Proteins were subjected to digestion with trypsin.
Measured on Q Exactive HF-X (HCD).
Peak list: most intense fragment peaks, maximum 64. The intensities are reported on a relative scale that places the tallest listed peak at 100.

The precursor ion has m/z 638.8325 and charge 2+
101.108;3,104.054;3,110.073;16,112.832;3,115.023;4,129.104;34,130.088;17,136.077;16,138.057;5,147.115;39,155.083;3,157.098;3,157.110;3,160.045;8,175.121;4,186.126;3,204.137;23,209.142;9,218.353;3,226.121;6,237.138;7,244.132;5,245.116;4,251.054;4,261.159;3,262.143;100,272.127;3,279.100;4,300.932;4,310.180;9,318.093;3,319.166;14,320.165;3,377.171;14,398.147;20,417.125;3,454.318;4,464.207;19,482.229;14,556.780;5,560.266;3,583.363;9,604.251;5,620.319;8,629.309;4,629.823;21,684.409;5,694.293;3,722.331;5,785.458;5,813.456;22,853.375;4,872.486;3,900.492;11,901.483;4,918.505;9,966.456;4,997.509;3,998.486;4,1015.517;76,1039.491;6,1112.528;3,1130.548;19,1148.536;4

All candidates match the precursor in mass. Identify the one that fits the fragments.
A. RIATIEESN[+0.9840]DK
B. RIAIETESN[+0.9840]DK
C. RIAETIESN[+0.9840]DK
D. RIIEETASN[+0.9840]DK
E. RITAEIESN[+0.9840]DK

Choose B, RIAIETESN[+0.9840]DK. Per candidate, the matched b and y ions number 9 for A, 12 for B, 9 for C, 8 for D and 9 for E.

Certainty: almost certain, 99%
Peak identities: 147.115 y1 +K, 262.143 y2 +D, 377.171 y3 +N[+0.9840], 464.207 y4 +S, 694.293 y6 +TE, 454.318 b4, 583.363 b5 +E, 684.409 b6 +T, 813.456 b7 +E, 900.492 b8 +S, 1015.517 b9 +N[+0.9840], 1130.548 b10 +D, 129.104 y1-18, 130.088 y1-17, 244.132 y2-18, 245.116 y2-17, 997.509 b9-18, 998.486 b9-17, 1112.528 b10-18, 785.458 a7, 629.823 precursor-18^2, 101.108 immonium K